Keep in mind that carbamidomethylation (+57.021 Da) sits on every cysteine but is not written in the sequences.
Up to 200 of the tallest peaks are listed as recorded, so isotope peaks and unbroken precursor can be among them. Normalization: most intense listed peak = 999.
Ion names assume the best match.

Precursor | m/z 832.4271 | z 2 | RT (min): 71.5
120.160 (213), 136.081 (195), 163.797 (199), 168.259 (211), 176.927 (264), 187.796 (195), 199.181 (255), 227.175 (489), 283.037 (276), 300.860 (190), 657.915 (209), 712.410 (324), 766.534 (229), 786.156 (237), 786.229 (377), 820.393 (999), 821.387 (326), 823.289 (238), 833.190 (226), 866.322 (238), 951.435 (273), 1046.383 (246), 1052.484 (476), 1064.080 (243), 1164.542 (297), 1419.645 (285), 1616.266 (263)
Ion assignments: 820.39 -> y7, 951.44 -> y8 +M, 1052.48 -> y9 +T, 227.18 -> b2 +IL, 1419.65 -> y13-H2O, 199.18 -> a2
Proposed peptides:
  ILASVQTMPQDAAYR, 90%
PTMs: none
Calculated monoisotopic mass: 1662.8399 Da
Protein: NADH dehydrogenase [ubiquinone] 1 alpha subcomplex subunit 5 (NDUFA5, A0A0F6MX66)
Residues: 31-45
Taxon: Sparus aurata
Residues the ladder does not order: A3-Q6, P9-R15

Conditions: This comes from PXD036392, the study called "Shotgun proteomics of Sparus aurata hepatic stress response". The sample comes from Sparus aurata. Recorded for this sample: material: liver; trial: hypoxia; time: 48 h. For digestion, trypsin was used. MS used: Q Exactive.